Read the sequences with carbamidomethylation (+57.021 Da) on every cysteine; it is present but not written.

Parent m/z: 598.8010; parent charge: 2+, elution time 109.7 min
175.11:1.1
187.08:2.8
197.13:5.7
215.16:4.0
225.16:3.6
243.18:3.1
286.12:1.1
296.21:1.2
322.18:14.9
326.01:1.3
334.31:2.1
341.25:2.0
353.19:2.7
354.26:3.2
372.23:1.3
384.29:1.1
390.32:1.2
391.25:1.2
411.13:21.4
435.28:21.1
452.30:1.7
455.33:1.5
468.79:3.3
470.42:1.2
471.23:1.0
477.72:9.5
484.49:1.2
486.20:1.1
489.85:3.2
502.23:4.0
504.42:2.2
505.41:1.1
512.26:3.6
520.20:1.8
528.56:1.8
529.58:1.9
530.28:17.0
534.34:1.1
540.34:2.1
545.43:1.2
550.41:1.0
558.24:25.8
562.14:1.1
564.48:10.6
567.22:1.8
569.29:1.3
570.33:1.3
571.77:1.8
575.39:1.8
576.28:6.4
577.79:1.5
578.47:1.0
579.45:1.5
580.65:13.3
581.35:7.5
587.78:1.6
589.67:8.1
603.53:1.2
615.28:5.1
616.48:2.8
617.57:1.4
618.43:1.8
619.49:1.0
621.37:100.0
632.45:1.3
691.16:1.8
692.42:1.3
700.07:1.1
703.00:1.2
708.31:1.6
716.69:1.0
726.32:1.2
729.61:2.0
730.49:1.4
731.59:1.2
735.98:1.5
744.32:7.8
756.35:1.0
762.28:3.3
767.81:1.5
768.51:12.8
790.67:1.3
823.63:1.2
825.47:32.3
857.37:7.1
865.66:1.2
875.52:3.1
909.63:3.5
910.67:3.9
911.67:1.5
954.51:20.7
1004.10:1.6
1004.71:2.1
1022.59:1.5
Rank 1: EIEGFGELFR [95%]
Modified residues: none; Calculated monoisotopic mass: 1195.5873 Da; Cleavages seen: 7 of 9; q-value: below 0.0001; Taxon: Staphylococcus aureus; Order taken from the database: E1-I2, F9-R10
Explained peaks: a2 at 215.16 | b2-H2O at 225.16 | b2 at 243.18 | y2 at 322.18 | b3-H2O at 354.26 | b4-H2O at 411.13 | y3 at 435.28 | y8-H2O^2 at 468.79 | y8^2 at 477.72 | b5-H2O at 558.24 | y4 at 564.48 | b5 at 576.28 | p-H2O^2 at 589.67 | b6-H2O at 615.28 | y5 at 621.37 | b7-H2O at 744.32 | b7 at 762.28 | y6 at 768.51 | y7 at 825.47 | b8-H2O at 857.37 | b8 at 875.52 | y8 at 954.51

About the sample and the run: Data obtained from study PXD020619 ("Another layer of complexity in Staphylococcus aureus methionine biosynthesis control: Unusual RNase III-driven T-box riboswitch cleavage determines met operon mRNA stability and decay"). Organism of origin: Staphylococcus aureus subsp. aureus str. Newman. Conditions of this sample: strain: Newman; material: cells; medium: chemically defined medium without methionine; treatment: methionine addition after methionine deprivation; dose: 10 mM methionine; time: 60 min after methionine addition; method: Orbitrap Elite, label-free. The proteins had been digested by trypsin. The fragments were produced by CID. Fragments were measured at unit resolution, so match them within 0.5 m/z.